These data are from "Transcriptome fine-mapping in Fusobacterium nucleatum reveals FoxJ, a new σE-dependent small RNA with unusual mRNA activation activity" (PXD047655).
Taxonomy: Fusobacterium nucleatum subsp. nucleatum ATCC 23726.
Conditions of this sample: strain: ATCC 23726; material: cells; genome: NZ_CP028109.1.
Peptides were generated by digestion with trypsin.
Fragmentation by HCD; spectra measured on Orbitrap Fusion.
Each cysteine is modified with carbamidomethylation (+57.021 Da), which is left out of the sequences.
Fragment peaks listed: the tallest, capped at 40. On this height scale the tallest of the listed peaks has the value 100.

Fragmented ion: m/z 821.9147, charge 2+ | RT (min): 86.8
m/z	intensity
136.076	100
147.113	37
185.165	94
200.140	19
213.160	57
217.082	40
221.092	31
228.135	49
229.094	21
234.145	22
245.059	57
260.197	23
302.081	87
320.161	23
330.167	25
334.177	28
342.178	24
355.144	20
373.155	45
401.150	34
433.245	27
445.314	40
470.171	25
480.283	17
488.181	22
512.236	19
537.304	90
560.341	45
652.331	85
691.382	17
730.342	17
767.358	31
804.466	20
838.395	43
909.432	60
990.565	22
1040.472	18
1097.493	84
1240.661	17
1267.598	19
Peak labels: 147.113: y(1) +K | 260.197: y(2) +I | 480.283: y(4) +GY | 537.304: y(5) +G | 652.331: y(6) +N[+0.9840] | 767.358: y(7) +D | 838.395: y(8) +A | 909.432: y(9) +A | 1040.472: y(10) +M | 1097.493: y(11) +G | 1267.598: y(13) +GI | 213.160: b(2) +IV | 433.245: b(4) +YG | 185.165: a(2) | 221.092: int YG | 228.135: int GIG | 320.161: int VYG | 334.177: int YGI | 136.076: immonium Y
Top hit: IVYGIGMAADN[+0.9840]GGYIK
Confidence: 99%
Chemical formula: C74H115N17O23S; Precursor mass error: +4.6 ppm; Matched intensity: 59%; Bond coverage: 13 of 15; Protein match: Outer membrane autotransporter barrel domain protein (HMPREF0397_0489, D5RBA4); Species: Fusobacterium nucleatum; Stretches of unproven order: I1-V2, G13-Y14